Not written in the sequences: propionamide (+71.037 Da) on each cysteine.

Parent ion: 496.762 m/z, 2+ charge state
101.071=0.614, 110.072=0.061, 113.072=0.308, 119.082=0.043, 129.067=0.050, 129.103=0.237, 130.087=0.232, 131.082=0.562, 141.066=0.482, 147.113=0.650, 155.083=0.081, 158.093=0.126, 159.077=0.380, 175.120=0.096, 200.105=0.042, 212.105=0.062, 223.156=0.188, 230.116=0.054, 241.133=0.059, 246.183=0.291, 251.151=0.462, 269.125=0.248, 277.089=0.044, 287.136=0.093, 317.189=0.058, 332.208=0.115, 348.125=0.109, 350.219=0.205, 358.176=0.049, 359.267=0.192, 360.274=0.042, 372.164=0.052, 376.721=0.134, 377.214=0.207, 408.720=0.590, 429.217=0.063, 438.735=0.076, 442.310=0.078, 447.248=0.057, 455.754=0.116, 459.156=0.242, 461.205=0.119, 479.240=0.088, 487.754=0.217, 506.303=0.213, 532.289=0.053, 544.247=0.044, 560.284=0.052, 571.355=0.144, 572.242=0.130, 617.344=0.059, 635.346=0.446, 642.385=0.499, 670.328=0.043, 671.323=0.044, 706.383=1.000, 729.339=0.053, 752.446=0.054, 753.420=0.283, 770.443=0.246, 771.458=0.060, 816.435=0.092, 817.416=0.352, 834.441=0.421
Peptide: GTQAEM[Oxidation]LVK [near certain, 99%]
PTMs: oxidation on M6
Molecular formula: C41H73N11O15S
Calculated monoisotopic mass: 991.5008 Da
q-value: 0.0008
Observed mass: 991.509 Da
Peak labels: 706.383: y6, 147.113: y1, 101.071: Q immonium, 408.720: y7-H2O^2+, 131.082: a2, 642.385: y6-CH4SO, 141.066: b2-H2O, 635.346: y5, 834.441: y7, 159.077: b2, 817.416: y7-NH3, 246.183: y2, 269.125: b3-H2O, 770.443: y7-CH4SO, 129.103: y1-H2O, 130.087: y1-NH3, 487.754: precursor-H2O^2+, 506.303: y4, 359.267: y3, 348.125: AEM[Oxidation] internal, 287.136: b3, 816.435: y7-H2O, 212.105: TQ-H2O internal, 230.116: TQ internal, 358.176: b4, 277.089: EM[Oxidation] internal, 200.105: QA internal

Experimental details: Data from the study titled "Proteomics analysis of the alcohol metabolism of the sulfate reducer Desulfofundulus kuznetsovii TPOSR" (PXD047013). The sample material stems from Desulfofundulus sp. TPOSR. Experimental condition: strain: TPOSR (DSM 110707); genome: GCF_011393055.1; material: cells; treatment: lactate (20 mM) as electron donor; time: mid-exponential phase. The peptides come from proteins digested with trypsin. These are HCD spectra acquired on Orbitrap Exploris 480.